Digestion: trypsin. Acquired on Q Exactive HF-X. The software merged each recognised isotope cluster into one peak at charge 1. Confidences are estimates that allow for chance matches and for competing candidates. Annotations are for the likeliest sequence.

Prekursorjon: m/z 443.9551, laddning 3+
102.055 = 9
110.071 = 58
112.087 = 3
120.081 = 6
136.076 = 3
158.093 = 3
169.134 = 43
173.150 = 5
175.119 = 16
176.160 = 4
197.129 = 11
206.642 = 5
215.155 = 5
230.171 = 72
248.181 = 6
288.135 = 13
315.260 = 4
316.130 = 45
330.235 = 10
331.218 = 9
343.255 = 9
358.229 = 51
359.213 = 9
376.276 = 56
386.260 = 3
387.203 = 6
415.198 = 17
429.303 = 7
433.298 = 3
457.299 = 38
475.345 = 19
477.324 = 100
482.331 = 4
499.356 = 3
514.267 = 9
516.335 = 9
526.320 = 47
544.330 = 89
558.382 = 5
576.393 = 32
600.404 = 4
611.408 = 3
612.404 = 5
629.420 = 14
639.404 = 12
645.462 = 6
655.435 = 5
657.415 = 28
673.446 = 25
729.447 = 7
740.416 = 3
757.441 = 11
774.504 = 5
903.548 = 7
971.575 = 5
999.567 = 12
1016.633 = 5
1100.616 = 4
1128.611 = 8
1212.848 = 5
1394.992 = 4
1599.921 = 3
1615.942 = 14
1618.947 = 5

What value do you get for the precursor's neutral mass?
From (m/z − 1.00728) × 3 we get 1328.843 Da.

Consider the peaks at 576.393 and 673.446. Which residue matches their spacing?
The step is 97.053; proline (P) has residue mass 97.053 and matches it.

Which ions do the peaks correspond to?
- 376.276: y1
- 477.324: y2
- 576.393: y3
- 673.446: y4
- 358.229: b1
- 457.299: b2
- 544.330: b3
- 657.415: b4
- 558.382: y3-H2O
- 655.435: y4-H2O
- 526.320: b3-H2O
- 639.404: b4-H2O
- 330.235: a1
- 429.303: a2
- 516.335: a3
- 629.420: a4
- 169.134: internal PV-CO
- 197.129: internal PV
- 230.171: cleaved tag

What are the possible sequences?
[TMT6plex]-QVSLPVTK[TMT6plex]
Probability correct: 99%